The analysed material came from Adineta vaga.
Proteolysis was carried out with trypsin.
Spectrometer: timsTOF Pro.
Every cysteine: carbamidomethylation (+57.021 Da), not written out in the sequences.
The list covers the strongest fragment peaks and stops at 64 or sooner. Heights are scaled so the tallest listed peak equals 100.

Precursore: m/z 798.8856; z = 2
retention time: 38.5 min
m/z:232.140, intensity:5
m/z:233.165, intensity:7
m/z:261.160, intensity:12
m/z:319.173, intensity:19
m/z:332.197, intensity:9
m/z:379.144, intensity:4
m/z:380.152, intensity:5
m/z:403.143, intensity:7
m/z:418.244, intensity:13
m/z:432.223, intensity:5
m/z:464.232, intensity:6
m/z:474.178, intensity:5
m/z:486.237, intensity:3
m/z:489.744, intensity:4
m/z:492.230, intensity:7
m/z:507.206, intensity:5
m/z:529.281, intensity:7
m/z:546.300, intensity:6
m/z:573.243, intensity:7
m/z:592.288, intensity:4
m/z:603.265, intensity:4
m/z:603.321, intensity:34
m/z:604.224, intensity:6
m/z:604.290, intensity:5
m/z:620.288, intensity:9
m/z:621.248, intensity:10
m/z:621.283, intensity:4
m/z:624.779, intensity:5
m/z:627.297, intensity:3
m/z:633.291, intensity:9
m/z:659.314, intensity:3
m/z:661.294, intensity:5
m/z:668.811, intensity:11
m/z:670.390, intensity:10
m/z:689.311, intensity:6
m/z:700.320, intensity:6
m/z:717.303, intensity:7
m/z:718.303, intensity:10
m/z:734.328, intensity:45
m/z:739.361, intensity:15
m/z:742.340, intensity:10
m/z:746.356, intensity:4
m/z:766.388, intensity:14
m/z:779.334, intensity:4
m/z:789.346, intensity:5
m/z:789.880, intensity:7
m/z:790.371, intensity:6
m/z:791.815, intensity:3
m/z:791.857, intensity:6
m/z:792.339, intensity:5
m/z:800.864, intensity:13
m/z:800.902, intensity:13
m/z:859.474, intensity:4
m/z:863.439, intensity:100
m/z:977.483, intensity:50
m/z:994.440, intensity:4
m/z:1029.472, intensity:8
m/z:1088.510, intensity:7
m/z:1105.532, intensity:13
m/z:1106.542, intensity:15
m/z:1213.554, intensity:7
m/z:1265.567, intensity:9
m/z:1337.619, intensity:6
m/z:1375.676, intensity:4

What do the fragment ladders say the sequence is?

The precursor's neutral mass is 1595.757 Da, given m/z 798.8856 and charge 2+.

y series from the C-terminal end, starting value H2O + H+ (19.018):
y2 232.140: +213.122 = a gap, perhaps G + R, or N + V
y3 319.173: +87.033 = S
y4 418.244: +99.071 = V
y5 546.300: +128.056 = Q
y6 603.321: +57.021 = G
y7 766.388: +163.067 = Y
y8 863.439: +97.051 = P
y9 977.483: +114.044 = N
y10 1105.532: +128.049 = Q
y11 1265.567: +160.035 = C(+57.02)
From the last y ion to the whole peptide (MH+): 331.20 = a gap, not read here

We read the b series from the N-terminus, starting from a proton (1.007):
b2 261.160: +260.153 = a gap, perhaps F + L/I
b3 332.197: +71.037 = A
b4 492.230: +160.033 = C(+57.02)
b5 620.288: +128.058 = Q
b6 734.328: +114.040 = N
b8 994.440: +260.112 = a gap, perhaps L/I + M(+15.99), or P + Y

Result: <gap 260.153>ACQNPYGQVS<gap 213.122>, incomplete where a mass is shown.

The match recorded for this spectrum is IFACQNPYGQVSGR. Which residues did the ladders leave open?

260.153: IF, 260.152 by calculation
213.122: GR, 213.123 by calculation
The whole peptide comes to 1595.751 Da, against 1595.757 measured.

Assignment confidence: almost certain
Marked peaks: {"y2": 232.140, "a2": 233.165, "b2": 261.160, "y3": 319.173, "b3": 332.197, "int FAC": 379.144, "int CQN": 403.143, "y4": 418.244, "y8++": 432.223, "a4": 464.232, "int ACQN": 474.178, "b4": 492.230, "int FACQ": 507.206, "y5-NH3": 529.281, "y5": 546.300, "a5": 592.288, "b5-NH3": 603.265, "y6": 603.321, "b5": 620.288, "y11-NH3++": 624.779, "y11++": 633.291, "y12++": 668.811, "b6-NH3": 717.303, "b6": 734.328, "y13++": 742.340, "y7": 766.388, "parent-H2O++": 789.880, "parent-NH3++": 790.371, "y8": 863.439, "y9": 977.483, "b8": 994.440, "y10-NH3": 1088.510, "y10": 1105.532, "y10 isotope": 1106.542, "y11": 1265.567}